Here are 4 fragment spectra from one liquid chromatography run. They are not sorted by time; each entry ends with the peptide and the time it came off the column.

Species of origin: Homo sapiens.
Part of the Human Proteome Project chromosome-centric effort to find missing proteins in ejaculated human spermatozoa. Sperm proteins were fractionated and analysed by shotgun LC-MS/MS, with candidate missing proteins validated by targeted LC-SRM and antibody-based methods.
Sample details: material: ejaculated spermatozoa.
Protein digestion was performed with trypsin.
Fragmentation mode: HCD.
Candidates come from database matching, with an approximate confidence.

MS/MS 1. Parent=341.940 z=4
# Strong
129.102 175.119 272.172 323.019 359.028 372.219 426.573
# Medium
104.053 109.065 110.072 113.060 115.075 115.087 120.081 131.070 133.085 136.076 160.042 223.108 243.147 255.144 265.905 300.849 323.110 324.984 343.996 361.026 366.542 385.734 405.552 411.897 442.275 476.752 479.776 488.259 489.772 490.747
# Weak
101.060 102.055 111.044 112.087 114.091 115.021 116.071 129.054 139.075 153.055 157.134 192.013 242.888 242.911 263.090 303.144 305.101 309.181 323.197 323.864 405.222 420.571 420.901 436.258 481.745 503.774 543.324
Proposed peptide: SYRSTARTGLPR, probability 0.99
Assignments:
- Imm-R-NH3, 112.087
- Imm-Y, 136.076
- y1, 175.119
- a2, 223.108
- y2-NH3, 255.144
- y2, 272.172
- y10³⁺, 372.219
- y7²⁺, 385.734
- y11³⁺, 426.573
- y8²⁺, 436.258
- y4, 442.275
- y9²⁺, 479.776
- b9-H2O²⁺, 481.745
- b9²⁺, 490.747
- y5, 543.324
Elution time: 13.6 minutes

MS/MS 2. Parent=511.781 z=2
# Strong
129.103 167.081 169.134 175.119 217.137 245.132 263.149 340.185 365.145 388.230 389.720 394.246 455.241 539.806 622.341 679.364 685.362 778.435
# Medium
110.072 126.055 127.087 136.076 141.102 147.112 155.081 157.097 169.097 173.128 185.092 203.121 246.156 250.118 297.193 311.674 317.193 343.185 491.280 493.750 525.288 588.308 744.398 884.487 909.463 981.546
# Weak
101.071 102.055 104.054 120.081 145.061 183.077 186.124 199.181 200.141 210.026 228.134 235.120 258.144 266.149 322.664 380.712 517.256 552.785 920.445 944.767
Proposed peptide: LMVGPHAAAR, probability 0.99
Assignments:
- Imm-M, 104.054
- Imm-H, 110.072
- internal GP-CO, 127.087
- internal VG-CO, 129.103
- internal GP, 155.081
- internal VG, 157.097
- y1, 175.119
- a2, 217.137
- internal PH, 235.120
- b2, 245.132
- y2, 246.156
- y5²⁺, 263.149
- y6²⁺, 311.674
- y3, 317.193
- y7²⁺, 340.185
- y4, 388.230
- y8²⁺, 389.720
- y9²⁺, 455.241
- y5, 525.288
- y6, 622.341
- y7, 679.364
- y8, 778.435
Elution time: 12.3 minutes

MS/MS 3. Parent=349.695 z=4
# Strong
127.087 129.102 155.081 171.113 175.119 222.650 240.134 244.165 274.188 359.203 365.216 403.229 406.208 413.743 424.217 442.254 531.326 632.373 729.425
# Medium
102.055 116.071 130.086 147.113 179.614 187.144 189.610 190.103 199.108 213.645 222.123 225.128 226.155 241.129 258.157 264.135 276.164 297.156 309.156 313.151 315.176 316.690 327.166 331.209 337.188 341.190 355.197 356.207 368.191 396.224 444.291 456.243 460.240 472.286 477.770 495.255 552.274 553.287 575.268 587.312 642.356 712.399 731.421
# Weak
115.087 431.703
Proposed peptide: EKPSAGPPTKEVR, probability 0.99
Assignments:
- a1, 102.055
- internal GP-CO, 127.087
- internal GP, 155.081
- internal PT-CO, 171.113
- y1, 175.119
- internal PT, 199.108
- internal KP, 226.155
- b2-H2O, 240.134
- y2, 274.188
- y7³⁺, 276.164
- internal PSAG, 313.151
- y5²⁺, 316.690
- b3-H2O, 337.188
- b3, 355.197
- y6-H2O²⁺, 356.207
- y6²⁺, 365.216
- y3, 403.229
- y7²⁺, 413.743
- b4-H2O, 424.217
- y8²⁺, 442.254
- internal PTKE, 456.243
- y9²⁺, 477.770
- b5-H2O, 495.255
- y4, 531.326
- b6-H2O, 552.274
- y5, 632.373
- y6-NH3, 712.399
- y6, 729.425
Elution time: 6.7 minutes

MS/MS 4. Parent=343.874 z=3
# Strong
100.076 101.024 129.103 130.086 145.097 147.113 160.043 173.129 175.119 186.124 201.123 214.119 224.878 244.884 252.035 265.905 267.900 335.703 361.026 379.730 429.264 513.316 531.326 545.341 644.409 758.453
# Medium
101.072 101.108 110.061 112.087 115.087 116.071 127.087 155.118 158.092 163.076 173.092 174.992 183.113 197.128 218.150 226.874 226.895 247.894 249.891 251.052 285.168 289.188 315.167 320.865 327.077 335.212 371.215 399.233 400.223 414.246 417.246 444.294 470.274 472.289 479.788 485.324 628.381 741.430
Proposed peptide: ATVNVKQAAK, probability 0.99
Assignments:
- Imm-Q, 101.072
- Imm-K, 101.108
- y1-H2O, 129.103
- y1-NH3, 130.086
- y3²⁺, 145.097
- y1, 147.113
- b2, 173.092
- y2-NH3, 201.123
- y2, 218.150
- y3, 289.188
- internal TVN, 315.167
- b7²⁺, 371.215
- y7²⁺, 379.730
- y4-H2O, 399.233
- y4-NH3, 400.223
- y4, 417.246
- y8²⁺, 429.264
- internal NVKQ, 470.274
- y9²⁺, 479.788
- y5, 545.341
- y6, 644.409
- b7, 741.430
- y7, 758.453
Elution time: 6.7 minutes